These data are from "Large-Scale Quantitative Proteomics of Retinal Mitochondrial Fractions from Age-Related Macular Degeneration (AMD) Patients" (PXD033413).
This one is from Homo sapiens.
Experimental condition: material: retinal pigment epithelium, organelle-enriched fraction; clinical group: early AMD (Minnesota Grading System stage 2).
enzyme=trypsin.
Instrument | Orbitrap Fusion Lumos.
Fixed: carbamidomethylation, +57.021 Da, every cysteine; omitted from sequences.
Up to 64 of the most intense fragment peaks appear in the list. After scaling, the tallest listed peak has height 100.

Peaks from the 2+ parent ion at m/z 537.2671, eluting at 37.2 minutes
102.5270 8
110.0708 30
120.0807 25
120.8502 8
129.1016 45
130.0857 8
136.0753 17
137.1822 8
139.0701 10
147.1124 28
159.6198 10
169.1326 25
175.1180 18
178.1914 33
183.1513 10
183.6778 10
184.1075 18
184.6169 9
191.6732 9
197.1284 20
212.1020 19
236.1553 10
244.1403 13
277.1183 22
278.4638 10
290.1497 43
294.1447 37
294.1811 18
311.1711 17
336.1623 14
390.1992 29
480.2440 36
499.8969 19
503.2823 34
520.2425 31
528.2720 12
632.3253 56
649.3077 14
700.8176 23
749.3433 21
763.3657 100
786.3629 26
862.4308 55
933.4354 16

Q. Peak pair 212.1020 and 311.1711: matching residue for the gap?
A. The interval measures 99.0691 and matches valine (V), residue mass 99.0684.

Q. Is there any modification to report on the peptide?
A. No reportable modification.

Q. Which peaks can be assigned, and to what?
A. y1 +K (147.1124); y3 +NE (390.1992); y4 +L (503.2823); y5 +E (632.3253); y6 +M (763.3657); y7 +V (862.4308); y8(2+) +P (480.2440); b2 +NP (212.1020); b3 +V (311.1711); y1-H2O (129.1016); y1-NH3 (130.0857); b3-NH3 (294.1447); a2 (184.1075); internal PV-CO (169.1326); internal PV (197.1284)

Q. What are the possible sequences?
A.
- NPVMELNEK, 0.99

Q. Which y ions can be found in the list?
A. y1, y3, y4, y5, y6, y7 and y8.

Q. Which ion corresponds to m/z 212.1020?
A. For m/z 212.1020, the assignment is b2: the first 2 residues (NP), charge 1+.

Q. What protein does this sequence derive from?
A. Spermatid perinuclear RNA-binding protein (STRBP, Q96SI9), residues 513 to 521; it is shared, with other genes numbering 1.

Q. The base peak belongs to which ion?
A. Ion y6 is the peak at m/z 763.3657: the last 6 residues (MELNEK), charge 1+.